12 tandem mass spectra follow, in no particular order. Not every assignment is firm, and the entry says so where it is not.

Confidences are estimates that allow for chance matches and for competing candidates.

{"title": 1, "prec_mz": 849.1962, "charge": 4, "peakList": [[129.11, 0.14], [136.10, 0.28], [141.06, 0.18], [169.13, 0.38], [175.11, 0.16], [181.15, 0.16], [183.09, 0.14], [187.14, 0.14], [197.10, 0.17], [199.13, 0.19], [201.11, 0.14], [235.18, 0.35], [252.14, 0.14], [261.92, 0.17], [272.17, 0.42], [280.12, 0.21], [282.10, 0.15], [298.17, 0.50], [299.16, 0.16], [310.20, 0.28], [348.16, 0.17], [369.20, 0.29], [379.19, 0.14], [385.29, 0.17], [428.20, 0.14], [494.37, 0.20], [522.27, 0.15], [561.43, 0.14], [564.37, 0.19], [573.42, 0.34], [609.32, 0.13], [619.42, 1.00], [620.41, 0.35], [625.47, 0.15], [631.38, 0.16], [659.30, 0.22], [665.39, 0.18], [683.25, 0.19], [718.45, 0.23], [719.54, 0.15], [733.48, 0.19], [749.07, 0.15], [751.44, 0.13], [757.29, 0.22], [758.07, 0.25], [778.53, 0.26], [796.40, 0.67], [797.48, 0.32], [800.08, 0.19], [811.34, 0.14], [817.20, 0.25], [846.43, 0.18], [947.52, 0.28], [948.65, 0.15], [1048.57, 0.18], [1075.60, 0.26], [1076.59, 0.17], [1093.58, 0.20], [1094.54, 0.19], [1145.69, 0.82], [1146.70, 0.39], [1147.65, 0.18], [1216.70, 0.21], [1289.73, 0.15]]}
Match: HPPSYTLPLSPVLS[+79.9663]PTLPAEAPTTQVPHLPR
Match probability: 70%
Other possibilities: HPPSYTLPLSPVLSPT[+79.9663]LPAEAPTTQVPHLPR (15%); HPPSYTLPLS[+79.9663]PVLSPTLPAEAPTTQVPHLPR (15%)
Organism: Mus musculus
What each peak is (top candidate):
- y5, 619.42
- y10, 1145.69
- b7, 796.40
- y2, 272.17
- y10 M+1, 1146.70
- b2, 235.18
- y5 M+1, 620.41
- y10(2+), 573.42
- b7 M+1, 797.48
- Imm-Y, 136.10
- y5(2+), 310.20
- y8, 947.52
- b10-H2O, 1075.60
- y6, 718.45
- y11, 1216.70
- b10, 1093.58
- b6, 683.25
- y7, 846.43
- y9, 1048.57
- y4(2+), 261.92
- b10-H2O M+1, 1076.59
- y3, 385.29
- y1, 175.11
- y8 M+1, 948.65
- y4, 522.27
- b12, 1289.73
- y17(3+) or y11(2+), 609.32

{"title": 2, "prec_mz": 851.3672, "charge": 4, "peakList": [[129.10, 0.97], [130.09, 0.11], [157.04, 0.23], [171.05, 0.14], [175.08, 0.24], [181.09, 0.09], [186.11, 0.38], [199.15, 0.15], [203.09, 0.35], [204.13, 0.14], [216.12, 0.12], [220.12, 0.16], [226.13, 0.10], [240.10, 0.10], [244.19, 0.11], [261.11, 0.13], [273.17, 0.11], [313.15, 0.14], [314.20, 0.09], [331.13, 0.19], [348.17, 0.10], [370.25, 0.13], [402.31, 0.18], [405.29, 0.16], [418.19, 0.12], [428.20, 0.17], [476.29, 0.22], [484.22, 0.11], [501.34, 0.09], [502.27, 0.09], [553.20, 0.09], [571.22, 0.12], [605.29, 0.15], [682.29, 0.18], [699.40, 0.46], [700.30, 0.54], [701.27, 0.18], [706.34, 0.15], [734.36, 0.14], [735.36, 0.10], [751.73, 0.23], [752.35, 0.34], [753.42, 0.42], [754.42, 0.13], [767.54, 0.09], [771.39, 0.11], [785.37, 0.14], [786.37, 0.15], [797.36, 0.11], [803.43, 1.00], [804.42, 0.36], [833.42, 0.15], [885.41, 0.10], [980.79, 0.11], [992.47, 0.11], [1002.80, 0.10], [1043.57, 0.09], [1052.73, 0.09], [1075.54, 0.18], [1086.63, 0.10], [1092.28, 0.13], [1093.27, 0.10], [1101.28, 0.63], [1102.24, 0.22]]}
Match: unidentified

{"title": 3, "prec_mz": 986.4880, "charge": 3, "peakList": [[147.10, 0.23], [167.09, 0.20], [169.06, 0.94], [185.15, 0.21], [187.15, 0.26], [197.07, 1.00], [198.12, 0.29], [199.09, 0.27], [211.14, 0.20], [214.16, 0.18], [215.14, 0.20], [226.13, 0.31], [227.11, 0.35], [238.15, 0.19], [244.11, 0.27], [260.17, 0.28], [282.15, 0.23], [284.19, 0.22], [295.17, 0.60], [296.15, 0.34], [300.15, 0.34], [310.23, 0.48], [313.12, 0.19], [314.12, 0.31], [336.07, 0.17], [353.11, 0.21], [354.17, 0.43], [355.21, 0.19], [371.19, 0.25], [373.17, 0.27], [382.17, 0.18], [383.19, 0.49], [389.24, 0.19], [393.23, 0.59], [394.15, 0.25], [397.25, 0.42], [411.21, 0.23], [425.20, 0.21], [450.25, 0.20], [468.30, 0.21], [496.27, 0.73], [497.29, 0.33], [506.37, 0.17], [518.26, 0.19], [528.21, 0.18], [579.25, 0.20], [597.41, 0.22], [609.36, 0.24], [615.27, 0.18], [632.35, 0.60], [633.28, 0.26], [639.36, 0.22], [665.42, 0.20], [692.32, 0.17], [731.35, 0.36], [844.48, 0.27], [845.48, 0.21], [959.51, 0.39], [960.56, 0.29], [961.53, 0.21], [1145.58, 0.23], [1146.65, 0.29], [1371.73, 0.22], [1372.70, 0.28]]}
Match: unidentified

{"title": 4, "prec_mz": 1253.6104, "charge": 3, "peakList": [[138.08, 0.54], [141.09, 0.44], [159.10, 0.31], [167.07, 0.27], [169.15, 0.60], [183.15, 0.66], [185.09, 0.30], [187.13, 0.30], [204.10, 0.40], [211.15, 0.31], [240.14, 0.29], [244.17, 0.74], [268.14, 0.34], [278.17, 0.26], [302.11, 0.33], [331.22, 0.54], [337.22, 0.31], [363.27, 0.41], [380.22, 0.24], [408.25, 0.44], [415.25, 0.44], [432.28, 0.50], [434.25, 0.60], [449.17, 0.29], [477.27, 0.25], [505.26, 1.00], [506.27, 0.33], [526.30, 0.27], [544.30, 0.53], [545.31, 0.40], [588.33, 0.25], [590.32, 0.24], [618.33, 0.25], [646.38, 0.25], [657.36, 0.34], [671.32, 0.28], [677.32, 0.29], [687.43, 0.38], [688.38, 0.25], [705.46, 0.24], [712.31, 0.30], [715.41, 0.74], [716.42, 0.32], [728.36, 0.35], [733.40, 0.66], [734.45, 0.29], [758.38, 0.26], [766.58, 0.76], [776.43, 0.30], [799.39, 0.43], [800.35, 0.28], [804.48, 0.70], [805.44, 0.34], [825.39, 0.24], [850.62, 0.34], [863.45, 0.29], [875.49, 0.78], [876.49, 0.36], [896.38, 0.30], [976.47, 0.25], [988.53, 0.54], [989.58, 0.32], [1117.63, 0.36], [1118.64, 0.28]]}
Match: GEDLDFWLSTT[+79.9663]PPPAAAPIPAPSTEELAASTITSPK
Match probability: 70%
Other possibilities: GEDLDFWLST[+79.9663]TPPPAAAPIPAPSTEELAASTITSPK (15%); GEDLDFWLS[+79.9663]TTPPPAAAPIPAPSTEELAASTITSPK (15%)
Organism: Mus musculus
What each peak is (top candidate):
- y9, 875.49
- y15(2+), 766.58
- y2, 244.17
- y8, 804.48
- y7, 733.40
- y10, 988.53
- y3, 331.22
- y4, 432.28
- b4, 415.25
- y5, 545.31
- y11, 1117.63
- y9 M+1, 876.49
- y8 M+1, 805.44
- y17(2+), 850.62
- b3, 302.11
- y10 M+1, 989.58
- Imm-W, 159.10
- b2, 187.13
- b7, 863.45
- b6, 677.32
- y7 M+1, 734.45
- y11 M+1, 1118.64
- y6, 646.38
- b8, 976.47

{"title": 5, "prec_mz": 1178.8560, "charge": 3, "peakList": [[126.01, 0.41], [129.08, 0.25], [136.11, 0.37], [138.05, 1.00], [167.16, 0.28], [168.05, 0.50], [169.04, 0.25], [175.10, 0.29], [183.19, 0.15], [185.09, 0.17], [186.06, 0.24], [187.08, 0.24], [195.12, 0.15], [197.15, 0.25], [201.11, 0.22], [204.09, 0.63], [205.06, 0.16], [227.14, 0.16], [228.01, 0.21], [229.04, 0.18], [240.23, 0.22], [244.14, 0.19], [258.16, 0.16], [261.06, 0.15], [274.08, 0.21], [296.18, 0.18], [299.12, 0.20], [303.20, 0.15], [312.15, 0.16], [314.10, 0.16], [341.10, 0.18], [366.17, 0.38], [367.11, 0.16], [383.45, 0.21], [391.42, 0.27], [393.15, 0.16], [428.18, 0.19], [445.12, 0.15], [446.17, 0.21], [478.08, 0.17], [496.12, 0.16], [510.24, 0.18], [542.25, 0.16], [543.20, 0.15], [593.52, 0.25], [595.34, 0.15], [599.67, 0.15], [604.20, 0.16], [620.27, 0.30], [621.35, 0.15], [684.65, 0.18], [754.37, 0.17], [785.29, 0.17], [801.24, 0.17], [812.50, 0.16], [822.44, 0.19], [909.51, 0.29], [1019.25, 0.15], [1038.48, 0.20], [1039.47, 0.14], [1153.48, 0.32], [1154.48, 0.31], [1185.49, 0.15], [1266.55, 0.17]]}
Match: unknown

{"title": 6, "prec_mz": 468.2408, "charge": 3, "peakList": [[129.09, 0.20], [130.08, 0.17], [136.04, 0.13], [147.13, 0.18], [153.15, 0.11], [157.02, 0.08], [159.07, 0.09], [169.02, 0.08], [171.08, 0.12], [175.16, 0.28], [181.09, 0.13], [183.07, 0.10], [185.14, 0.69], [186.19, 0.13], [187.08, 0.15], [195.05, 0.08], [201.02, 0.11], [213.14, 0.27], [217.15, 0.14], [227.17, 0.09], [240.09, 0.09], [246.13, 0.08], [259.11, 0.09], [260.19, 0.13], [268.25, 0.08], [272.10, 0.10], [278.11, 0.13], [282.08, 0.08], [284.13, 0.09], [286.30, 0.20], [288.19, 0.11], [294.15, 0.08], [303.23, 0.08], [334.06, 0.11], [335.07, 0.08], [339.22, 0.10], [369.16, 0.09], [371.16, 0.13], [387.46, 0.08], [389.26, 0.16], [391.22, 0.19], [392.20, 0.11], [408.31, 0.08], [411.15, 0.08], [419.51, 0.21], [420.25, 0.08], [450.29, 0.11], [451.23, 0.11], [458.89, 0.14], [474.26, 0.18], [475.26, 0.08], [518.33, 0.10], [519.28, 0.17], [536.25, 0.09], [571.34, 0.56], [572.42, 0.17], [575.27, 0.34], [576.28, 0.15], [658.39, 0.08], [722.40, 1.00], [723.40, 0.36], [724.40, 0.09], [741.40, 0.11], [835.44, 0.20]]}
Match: T[+79.9663]PPLQQSPSVIR
Match probability: 90%
Other possibilities: TPPLQQS[+79.9663]PSVIR (10%)
Mods: phosphorylation on T1
Organism: Mus musculus
What each peak is (top candidate):
- y5, 571.34
- y1, 175.16
- b4-H3PO4, 391.22
- y4, 474.26
- y5 M+1, 572.42
- b5-H3PO4, 519.28
- b3-H3PO4, 278.11
- b2-H3PO4, 181.09
- y2, 288.19
- y6, 658.39
- y4 M+1, 475.26
- y3, 387.46

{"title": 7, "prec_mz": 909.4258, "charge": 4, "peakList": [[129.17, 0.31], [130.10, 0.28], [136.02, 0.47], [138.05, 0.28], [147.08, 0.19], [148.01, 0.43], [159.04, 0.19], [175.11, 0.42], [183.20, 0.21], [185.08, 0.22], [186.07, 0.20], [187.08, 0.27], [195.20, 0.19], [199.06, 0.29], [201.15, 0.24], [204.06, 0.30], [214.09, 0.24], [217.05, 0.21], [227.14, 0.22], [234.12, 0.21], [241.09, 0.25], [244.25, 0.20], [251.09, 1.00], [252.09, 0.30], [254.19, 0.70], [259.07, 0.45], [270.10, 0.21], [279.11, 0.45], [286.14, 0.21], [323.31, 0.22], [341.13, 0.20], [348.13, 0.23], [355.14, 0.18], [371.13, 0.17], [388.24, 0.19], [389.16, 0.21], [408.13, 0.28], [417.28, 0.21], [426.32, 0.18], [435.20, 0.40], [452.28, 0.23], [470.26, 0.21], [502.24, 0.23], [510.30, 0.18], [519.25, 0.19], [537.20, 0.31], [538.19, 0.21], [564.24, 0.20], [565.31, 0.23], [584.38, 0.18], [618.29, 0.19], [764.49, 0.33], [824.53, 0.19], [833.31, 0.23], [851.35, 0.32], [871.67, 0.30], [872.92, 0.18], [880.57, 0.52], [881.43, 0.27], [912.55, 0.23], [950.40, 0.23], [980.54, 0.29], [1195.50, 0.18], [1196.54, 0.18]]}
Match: not identified

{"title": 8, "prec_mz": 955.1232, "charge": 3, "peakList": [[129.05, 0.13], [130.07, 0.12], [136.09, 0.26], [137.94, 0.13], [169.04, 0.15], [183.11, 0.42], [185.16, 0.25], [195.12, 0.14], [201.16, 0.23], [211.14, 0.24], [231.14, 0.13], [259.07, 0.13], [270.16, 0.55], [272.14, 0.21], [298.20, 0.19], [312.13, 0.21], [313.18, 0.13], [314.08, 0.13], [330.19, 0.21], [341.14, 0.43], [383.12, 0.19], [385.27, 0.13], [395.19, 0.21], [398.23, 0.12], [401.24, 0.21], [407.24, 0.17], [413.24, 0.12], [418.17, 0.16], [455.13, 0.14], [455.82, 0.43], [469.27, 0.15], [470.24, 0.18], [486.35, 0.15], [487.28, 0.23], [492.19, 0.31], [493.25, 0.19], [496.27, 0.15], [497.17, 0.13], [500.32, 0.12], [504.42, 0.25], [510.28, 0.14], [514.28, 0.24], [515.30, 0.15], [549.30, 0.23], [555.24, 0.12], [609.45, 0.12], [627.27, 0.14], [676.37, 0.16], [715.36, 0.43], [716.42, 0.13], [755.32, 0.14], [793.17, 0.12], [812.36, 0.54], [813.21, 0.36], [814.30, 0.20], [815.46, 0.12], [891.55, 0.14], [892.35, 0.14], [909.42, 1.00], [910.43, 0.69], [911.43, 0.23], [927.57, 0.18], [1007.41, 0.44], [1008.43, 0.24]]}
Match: EAEALLQSMGLTTDSPIVPPPMS[+79.9663]PSSK
Match probability: 99%
Mods: phosphorylation on S23
Organism: Mus musculus
What each peak is:
- y9-H3PO4, 909.42
- y8, 910.43
- y8-H3PO4 or y16-H3PO4(2+), 812.36
- y9, 1007.41
- y7-H3PO4, 715.36
- b2-H2O, 183.11
- y9(2+), 504.42
- b5, 514.28
- y9 M+1, 1008.43
- y5-H3PO4, 487.28
- b2, 201.16
- y8 M+1, 911.43
- b3, 330.19
- b4, 401.24
- b3-H2O, 312.13
- y4, 418.17
- a5, 486.35
- b5-H2O, 496.27

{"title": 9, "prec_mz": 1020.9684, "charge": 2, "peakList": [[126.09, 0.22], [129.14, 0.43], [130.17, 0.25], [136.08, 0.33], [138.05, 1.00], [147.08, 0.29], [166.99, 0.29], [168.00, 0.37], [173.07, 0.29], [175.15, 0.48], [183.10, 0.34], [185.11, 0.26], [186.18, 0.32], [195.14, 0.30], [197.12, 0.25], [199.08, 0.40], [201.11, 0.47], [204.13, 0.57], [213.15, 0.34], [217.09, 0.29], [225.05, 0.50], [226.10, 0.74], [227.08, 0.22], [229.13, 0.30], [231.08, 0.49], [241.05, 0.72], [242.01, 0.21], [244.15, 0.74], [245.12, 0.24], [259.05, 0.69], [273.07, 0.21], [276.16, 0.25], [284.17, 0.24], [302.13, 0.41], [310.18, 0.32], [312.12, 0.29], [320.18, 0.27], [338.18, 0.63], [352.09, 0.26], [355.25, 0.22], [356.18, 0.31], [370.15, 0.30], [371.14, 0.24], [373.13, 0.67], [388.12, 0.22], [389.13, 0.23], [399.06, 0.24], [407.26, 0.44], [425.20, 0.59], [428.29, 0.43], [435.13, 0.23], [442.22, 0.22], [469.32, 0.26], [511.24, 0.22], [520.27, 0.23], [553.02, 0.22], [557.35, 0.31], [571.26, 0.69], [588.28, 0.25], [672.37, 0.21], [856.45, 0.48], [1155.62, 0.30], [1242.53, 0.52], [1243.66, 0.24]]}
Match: ISHSLYSGIEGLDES[+79.9663]PTR
Match probability: 98%
Mods: phosphorylation on S15
Organism: Mus musculus
What each peak is:
- y5-H3PO4, 571.26
- y3, 373.13
- b3, 338.18
- b4, 425.20
- y12-H3PO4, 1242.53
- y1, 175.15
- y8-H3PO4, 856.45
- b2, 201.11
- b4-H2O, 407.26
- b2-H2O, 183.10
- Imm-Y, 136.08
- a3, 310.18
- y11-H3PO4, 1155.62
- a2, 173.07
- b3-H2O, 320.18
- y2, 276.16
- y12-H3PO4 M+1, 1243.66
- b5-H2O, 520.27
- y4-H3PO4, 442.22
- y3-H2O, 355.25

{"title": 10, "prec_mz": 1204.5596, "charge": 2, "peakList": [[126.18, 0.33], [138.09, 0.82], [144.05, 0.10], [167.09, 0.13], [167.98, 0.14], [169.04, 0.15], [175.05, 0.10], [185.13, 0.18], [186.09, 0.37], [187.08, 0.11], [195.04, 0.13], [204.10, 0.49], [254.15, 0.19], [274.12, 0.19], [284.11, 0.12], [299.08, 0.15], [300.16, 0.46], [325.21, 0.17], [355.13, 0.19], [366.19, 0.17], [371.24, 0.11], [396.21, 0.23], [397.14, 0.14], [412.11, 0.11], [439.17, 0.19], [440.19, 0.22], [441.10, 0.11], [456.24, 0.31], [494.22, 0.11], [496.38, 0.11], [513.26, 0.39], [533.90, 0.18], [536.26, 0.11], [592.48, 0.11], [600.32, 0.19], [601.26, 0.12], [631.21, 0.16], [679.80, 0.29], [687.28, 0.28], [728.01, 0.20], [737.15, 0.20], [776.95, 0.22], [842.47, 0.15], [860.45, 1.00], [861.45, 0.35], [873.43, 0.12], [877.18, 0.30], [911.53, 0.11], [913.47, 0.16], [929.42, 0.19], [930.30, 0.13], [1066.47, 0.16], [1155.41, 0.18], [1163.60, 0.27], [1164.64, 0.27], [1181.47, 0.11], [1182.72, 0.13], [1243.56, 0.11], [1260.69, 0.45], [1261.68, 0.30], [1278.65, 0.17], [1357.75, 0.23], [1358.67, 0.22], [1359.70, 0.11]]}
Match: unknown

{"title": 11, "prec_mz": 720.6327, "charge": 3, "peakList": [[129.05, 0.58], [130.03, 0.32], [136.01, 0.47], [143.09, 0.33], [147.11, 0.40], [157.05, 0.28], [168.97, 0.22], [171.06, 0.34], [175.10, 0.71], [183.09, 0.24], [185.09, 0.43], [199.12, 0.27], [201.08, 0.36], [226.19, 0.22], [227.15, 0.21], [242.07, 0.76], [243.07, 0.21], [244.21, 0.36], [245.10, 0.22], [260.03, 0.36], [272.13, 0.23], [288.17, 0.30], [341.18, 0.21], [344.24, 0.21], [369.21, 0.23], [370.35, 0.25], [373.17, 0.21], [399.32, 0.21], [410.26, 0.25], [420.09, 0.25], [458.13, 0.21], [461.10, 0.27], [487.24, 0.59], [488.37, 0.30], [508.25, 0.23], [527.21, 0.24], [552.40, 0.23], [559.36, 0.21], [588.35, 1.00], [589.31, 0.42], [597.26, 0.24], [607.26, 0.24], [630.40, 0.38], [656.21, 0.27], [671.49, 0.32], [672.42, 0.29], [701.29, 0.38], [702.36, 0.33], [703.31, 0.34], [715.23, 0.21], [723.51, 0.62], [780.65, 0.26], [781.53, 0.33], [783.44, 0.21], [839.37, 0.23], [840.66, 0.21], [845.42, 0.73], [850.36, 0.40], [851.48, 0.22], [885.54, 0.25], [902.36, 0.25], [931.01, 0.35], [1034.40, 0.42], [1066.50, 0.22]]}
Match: DSGLEDGRES[+79.9663]PSFDTPSQR
Match probability: 98%
Mods: phosphorylation on S10
Organism: Mus musculus
What each peak is:
- y5, 588.35
- b3-H2O, 242.07
- y15-H3PO4(2+), 845.42
- y1, 175.10
- y13-H3PO4(2+), 723.51
- y4, 487.24
- y9, 1034.40
- y5 M+1, 589.31
- y7, 850.36
- y4(2+), 244.21
- b3, 260.03
- y6, 703.31
- y1-H2O, 157.05
- b7-H2O or b12(2+), 656.21
- b12-H3PO4(2+), 607.26
- y10-H3PO4(2+), 552.40
- y7 M+1, 851.48
- b4, 373.17

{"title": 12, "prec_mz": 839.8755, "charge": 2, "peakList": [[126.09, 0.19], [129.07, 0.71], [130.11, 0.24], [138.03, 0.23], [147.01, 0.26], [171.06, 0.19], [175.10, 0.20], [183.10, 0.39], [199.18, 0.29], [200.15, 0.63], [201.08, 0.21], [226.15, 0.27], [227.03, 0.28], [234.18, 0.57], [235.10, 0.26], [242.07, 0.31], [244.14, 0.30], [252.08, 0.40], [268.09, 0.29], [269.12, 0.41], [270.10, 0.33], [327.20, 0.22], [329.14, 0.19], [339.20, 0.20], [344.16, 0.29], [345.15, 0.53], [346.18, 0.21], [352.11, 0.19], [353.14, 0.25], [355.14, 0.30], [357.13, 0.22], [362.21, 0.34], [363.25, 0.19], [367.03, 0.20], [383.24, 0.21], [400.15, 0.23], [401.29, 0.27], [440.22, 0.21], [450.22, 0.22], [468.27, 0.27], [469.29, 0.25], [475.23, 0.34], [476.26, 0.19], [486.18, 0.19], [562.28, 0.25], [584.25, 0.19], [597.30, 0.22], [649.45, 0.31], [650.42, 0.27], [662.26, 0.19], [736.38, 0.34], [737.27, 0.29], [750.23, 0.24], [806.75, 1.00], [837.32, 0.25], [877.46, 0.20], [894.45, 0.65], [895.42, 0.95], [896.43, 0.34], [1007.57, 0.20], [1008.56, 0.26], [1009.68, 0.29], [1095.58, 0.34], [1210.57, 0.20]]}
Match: AQS[+79.9663]TDSLGTSSSLQSK picked at isotope +2
Match probability: 70%
Other possibilities: AQST[+79.9663]DSLGTSSSLQSK picked at isotope +2 (15%); AQSTDS[+79.9663]LGTSSSLQSK picked at isotope +2 (15%)
Organism: Mus musculus
What each peak is (top candidate):
- y1-H2O, 129.07
- y9, 894.45
- b2, 200.15
- y2, 234.18
- y3-NH3, 345.15
- b3-H3PO4, 269.12
- b2-NH3, 183.10
- y4, 475.23
- y3, 362.21
- y7, 736.38
- y6, 649.45
- y3-H2O, 344.16
- b4, 468.27
- y1, 147.01
- y8, 837.32
- y5, 562.28
- b4-H2O, 450.22
- a4, 440.22
- y10, 1007.57
- y9-NH3, 877.46
- b3, 367.03
- a3, 339.20

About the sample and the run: The sample under study is from Mus musculus. Acquisition instrument: Orbitrap Fusion Lumos. The fragment scans are low resolution (about ±0.5 m/z).